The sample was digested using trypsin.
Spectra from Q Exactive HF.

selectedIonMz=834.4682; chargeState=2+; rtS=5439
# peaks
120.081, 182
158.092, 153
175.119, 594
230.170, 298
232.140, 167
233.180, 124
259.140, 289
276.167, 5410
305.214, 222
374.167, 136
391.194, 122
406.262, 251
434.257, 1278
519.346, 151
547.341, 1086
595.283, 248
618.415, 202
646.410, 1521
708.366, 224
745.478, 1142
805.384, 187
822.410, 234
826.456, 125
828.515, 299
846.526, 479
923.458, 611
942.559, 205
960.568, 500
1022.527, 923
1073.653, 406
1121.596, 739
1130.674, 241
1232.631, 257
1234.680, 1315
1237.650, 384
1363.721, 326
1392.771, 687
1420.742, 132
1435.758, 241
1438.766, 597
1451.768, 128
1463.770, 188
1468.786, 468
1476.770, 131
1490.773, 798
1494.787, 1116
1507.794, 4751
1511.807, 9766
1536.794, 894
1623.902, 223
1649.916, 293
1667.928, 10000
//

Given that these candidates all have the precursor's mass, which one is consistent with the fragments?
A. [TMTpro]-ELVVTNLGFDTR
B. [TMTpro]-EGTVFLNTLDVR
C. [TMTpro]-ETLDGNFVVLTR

A = [TMTpro]-ELVVTNLGFDTR. Count the b and y ions that match: 19 for A, 3 for B and 5 for C.

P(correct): 99%
Annotation: 1667.928 [parent+], 276.167 [y2+], 646.410 [b3+], 1234.680 [y11+], 434.257 [b1+], 745.478 [b4+], 547.341 [b2+], 1022.527 [y9+], 1121.596 [y10+], 1392.771 [b10+], 923.458 [y8+], 175.119 [y1+], 960.568 [b6+], 846.526 [b5+], 1073.653 [b7+], 828.515 [b5-H2O+], 259.140 [y2-NH3+], 406.262 [a1+], 595.283 [y5+], 1130.674 [b8+], 822.410 [y7+], 708.366 [y6+], 305.214 [intact tag], 942.559 [b6-H2O+], 618.415 [a3+], 805.384 [y7-NH3+], 120.081 [imm. F], 158.092 [y1-NH3+], 519.346 [a2+], 374.167 [y3-NH3+], 391.194 [y3+]